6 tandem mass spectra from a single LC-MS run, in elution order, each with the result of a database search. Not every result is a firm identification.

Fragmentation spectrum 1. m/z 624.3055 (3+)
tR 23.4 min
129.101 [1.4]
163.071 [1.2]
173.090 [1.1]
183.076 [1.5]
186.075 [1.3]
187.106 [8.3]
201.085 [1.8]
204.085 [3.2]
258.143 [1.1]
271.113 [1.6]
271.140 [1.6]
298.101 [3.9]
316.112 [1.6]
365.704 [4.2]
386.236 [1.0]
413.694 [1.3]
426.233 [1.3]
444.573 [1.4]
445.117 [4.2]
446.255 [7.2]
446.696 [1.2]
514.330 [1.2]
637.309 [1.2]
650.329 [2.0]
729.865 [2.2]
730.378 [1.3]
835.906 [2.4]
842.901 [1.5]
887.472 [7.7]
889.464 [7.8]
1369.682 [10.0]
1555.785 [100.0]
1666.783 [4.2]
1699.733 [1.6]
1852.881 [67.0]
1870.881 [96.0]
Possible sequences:
1. EADPPKTESADSEKKAPA [90%]
Modifications: none
Theoretical neutral mass: 1869.8956 Da
Intensity explained: 65%
Protein match: Neurofilament heavy polypeptide-like (CELE_H39E23.3, Q564Q6)
Peak assignments:
173.090: a2
183.076: b2-H2O
187.106: y2
201.085: b2
258.143: y3
298.101: b3-H2O
316.112: b3
365.704: y7^2
386.236: y4
514.330: y5
729.865: y14^2
835.906: y16^2
842.901: b16^2
1555.785: y15
1666.783: b16-H2O
1870.881: precursor

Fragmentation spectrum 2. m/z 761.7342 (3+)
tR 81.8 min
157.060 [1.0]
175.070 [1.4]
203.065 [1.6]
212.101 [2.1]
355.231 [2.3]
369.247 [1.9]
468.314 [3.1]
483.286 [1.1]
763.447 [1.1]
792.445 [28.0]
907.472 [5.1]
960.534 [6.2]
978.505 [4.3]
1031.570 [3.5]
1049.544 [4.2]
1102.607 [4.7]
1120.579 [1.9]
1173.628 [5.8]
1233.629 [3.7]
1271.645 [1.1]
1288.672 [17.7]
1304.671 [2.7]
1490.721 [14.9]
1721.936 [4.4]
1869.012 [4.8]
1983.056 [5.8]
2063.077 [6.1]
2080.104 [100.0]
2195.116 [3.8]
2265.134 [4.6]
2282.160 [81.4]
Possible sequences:
1. SDPNFLRFGKAAADPNFLRF [60%]
Peak assignments:
175.070: a2
203.065: b2
1233.629: b11
1288.672: y12-H2O
1304.671: b12
1490.721: b14
2063.077: y18-H2O

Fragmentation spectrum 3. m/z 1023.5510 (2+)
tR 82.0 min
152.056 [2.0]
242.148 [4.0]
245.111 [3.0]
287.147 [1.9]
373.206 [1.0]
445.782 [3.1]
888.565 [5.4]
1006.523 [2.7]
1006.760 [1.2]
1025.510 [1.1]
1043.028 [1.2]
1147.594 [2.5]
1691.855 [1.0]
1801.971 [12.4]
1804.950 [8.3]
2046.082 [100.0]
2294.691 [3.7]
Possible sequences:
1. IQIAGDLEDLAMKFKKPE [60%]
Peak assignments:
242.148: b2
245.111: y2
373.206: y3
1691.855: y15
1801.971: b16
1804.950: y16
2046.082: precursor

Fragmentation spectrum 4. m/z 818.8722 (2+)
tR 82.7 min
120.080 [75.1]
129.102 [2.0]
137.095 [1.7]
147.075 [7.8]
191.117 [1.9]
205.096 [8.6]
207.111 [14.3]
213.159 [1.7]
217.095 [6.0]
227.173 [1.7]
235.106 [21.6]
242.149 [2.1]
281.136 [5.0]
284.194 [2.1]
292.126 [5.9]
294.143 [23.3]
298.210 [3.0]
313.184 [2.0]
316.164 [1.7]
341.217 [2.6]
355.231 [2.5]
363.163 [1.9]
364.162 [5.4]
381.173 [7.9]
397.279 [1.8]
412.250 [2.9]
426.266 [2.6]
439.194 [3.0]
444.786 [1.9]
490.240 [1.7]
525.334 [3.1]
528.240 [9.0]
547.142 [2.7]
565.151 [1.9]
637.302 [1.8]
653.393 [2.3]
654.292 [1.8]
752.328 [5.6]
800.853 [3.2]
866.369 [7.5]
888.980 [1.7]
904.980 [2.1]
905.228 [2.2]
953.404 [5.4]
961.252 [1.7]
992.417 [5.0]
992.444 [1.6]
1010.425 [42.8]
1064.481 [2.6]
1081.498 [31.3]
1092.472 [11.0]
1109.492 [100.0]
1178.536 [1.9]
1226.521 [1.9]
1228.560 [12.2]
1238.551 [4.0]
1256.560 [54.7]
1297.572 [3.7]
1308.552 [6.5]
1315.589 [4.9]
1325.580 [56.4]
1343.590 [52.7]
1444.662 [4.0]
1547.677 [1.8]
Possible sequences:
1. AFDRFDNSGVFSFGA [99%]
Modifications: none
Theoretical neutral mass: 1635.7318 Da
Intensity explained: 87%
Protein match: Neuropeptide-like protein nlp-8 (nlp-8, Q93409)
Peak assignments:
120.080: imm F
147.075: y2
191.117: a2
205.096: int(FG)
207.111: int(FS-CO)
217.095: int(FS-H2O)
235.106: int(FS)
292.126: int(SFG)
294.143: y3
363.163: y4-H2O
381.173: y4
439.194: int(FSFG)
490.240: b4
528.240: y5
637.302: b5
752.328: b6
866.369: b7
953.404: b8
992.417: b9-H2O
1010.425: b9
1081.498: a10
1092.472: b10-NH3
1109.492: b10
1228.560: a11
1238.551: b11-H2O
1256.560: b11
1315.589: a12
1325.580: b12-H2O
1343.590: b12
1547.677: b14

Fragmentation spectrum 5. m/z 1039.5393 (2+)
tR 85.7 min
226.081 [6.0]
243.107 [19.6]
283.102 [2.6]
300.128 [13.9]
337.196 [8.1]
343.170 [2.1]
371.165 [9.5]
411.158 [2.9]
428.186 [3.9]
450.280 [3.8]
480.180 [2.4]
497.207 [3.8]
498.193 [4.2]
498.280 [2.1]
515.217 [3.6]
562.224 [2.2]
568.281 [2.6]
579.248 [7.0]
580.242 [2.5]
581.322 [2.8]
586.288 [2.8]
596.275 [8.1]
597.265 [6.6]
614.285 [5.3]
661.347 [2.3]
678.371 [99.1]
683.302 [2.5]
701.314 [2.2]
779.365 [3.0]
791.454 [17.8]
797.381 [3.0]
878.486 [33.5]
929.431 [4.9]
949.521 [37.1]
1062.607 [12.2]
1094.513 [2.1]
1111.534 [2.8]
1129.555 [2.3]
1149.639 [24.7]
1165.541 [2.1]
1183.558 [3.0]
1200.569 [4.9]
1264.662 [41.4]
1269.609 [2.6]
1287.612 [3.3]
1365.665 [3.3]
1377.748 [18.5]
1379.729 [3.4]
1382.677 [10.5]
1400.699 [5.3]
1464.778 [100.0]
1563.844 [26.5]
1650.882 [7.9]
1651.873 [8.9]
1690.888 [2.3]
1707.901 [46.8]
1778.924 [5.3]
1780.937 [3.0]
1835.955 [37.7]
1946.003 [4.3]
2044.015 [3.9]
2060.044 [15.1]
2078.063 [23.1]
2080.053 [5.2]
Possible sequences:
1. NQGAGSVSLDSLASLPMLRY-[Amidated] [99%]
Modifications: amidation on the C-terminus
Theoretical neutral mass: 2077.0626 Da
Intensity explained: 92%
Protein match: Neuropeptide-Like Protein (nlp-53, Q9XXJ3)
Peak assignments:
226.081: b2-NH3
243.107: b2
283.102: b3-NH3
300.128: b3
337.196: y2
343.170: a4
371.165: b4
411.158: b5-NH3
428.186: b5
450.280: y3
497.207: b6-H2O
498.193: b6-NH3
498.280: int(PMLR)
515.217: b6
581.322: y4
586.288: a7
596.275: b7-H2O
597.265: b7-NH3
614.285: b7
661.347: y5-NH3
678.371: y5
683.302: b8-H2O
701.314: b8
791.454: y6
797.381: b9-NH3
878.486: y7
929.431: b10
949.521: y8
1062.607: y9
1111.534: b12-H2O
1149.639: y10
1183.558: b13-NH3
1200.569: b13
1264.662: y11
1269.609: b14-H2O
1287.612: b14
1377.748: y12
1382.677: b15-H2O
1400.699: b15
1464.778: y13
1563.844: y14
1650.882: y15
1651.873: y15 iso1
1707.901: y16
1778.924: y17
1835.955: y18
1946.003: y19-H2O
2078.063: precursor

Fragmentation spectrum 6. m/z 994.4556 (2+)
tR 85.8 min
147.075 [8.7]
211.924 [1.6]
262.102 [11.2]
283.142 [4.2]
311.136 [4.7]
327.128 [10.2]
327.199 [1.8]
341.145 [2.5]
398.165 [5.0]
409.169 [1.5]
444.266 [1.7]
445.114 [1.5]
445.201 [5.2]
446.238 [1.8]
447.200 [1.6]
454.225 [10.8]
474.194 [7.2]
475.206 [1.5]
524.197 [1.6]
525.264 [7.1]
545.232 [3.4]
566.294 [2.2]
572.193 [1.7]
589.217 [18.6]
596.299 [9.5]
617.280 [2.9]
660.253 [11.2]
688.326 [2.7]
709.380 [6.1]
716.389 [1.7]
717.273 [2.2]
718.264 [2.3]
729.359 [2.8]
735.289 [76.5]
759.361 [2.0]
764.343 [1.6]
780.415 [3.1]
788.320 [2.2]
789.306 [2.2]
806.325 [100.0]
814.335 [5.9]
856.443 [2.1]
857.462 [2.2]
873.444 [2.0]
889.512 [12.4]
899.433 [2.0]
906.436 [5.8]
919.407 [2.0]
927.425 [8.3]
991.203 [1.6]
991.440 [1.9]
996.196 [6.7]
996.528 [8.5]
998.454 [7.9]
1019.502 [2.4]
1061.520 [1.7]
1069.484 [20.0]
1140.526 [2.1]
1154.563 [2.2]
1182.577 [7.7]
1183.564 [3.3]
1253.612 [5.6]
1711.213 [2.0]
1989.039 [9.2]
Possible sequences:
1. FYYPDGAIAAIAPNDFDQ [98%]
Modifications: none
Theoretical neutral mass: 1986.9000 Da
Intensity explained: 72%
Protein match: Neuropeptide-Like Protein (CELE_T20B3.14, Q8I109)
Peak assignments:
147.075: y1
262.102: y2
283.142: a2
311.136: b2
327.128: int(PND)
327.199: int(AIAA)
341.145: int(PDGA)
398.165: int(APND)
409.169: y3
454.225: int(PDGAI)
474.194: b3
524.197: y4
525.264: int(PDGAIA)
589.217: int(PNDFD)
717.273: y6-H2O
718.264: y6-NH3
735.289: y6
788.320: y7-H2O
789.306: y7-NH3
806.325: y7
814.335: b7
919.407: y8
927.425: b8
998.454: b9
1069.484: b10
1182.577: b11
1253.612: b12

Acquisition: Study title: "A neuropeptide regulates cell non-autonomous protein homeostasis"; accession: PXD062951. Species of origin: Caenorhabditis elegans. Conditions of this sample: material: whole worms (adult hermaphrodites); time: day 2 of adulthood; medium: liquid culture with E. coli OP50; extract: methanol/water/acetic acid peptide extract, delipidated, size-excluded, C18 desalted. The workflow contained no protease digestion step. Data were collected on Q Exactive.